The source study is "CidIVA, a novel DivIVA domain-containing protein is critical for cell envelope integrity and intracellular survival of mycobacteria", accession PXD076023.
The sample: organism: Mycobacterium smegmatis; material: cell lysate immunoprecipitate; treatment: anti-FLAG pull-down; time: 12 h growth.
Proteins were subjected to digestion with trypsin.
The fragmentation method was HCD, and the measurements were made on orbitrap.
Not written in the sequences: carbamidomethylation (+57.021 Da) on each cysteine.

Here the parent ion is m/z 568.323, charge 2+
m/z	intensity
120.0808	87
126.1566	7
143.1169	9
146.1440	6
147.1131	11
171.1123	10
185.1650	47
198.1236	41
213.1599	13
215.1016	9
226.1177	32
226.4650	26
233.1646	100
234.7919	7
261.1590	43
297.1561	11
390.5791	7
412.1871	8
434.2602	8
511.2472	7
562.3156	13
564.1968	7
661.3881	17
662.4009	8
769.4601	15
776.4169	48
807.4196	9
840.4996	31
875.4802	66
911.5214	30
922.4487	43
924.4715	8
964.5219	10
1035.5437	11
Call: FLVDVQSVTK - 99%
Chemical formula: C52H86N12O16 | Intensity explained: 57% | Cleavages seen: 6 of 9 | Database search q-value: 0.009 | Measured neutral mass: 1134.631 Da | Order not fixed by the main ion series: F1-L2, S7-T9
Marked peaks:
120.08 → imm F
147.11 → y1+
185.17 → LV-CO internal
213.16 → LV internal
215.10 → VD internal
233.16 → a2+
261.16 → b2+
434.26 → y4+
562.32 → y5+
661.39 → y6+
776.42 → y7+
875.48 → y8+